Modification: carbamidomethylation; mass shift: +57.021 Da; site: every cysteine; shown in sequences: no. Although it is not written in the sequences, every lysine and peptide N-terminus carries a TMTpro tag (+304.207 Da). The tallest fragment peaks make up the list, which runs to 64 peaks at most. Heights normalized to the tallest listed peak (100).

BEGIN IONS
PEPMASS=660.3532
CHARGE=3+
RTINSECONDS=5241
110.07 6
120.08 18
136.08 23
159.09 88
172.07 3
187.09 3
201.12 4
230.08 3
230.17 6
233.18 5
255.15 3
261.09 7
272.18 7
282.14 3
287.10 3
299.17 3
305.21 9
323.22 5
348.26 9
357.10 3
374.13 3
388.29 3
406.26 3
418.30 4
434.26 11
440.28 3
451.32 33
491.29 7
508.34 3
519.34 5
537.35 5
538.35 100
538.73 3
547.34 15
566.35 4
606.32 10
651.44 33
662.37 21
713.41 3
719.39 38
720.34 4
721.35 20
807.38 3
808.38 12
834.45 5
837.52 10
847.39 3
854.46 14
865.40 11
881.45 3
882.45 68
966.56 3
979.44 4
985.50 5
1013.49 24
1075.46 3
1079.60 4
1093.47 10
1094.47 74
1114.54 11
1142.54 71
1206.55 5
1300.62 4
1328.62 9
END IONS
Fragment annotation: 451.32 [y1], 538.35 [y2], 651.44 [y3], 837.52 [y4], 966.56 [y5], 434.26 [b1], 547.34 [b2], 662.37 [b3], 719.39 [b4], 882.45 [b5], 1013.49 [b6], 1142.54 [b7], 1328.62 [b8], 406.26 [a1], 519.34 [a2], 854.46 [a5], 985.50 [a6], 1114.54 [a7], 1300.62 [a8], 201.12 [IS internal], 261.09 [ME internal], 136.08 [immonium Y], 159.09 [immonium W], 305.21 [whole tag]
ID: ELN[+0.9840]GYMEWISK
Match confidence: 99%
PTMs: deamidation on N3
Calculated monoisotopic mass: 1978.0367 Da
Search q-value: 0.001
Neutral mass: 1978.038 Da
Order not fixed by the main ion series: none

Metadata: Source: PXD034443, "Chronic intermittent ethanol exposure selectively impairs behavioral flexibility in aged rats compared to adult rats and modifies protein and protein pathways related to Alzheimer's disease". Source organism: Rattus norvegicus. Recorded for this sample: material: hippocampus; time: aged (70 weeks old at start); tmt mix: ethanol gavage and water gavage rats; fraction: 2. The protein sample was treated with trypsin for digestion. Measurements were performed with Q Exactive HF as the instrument.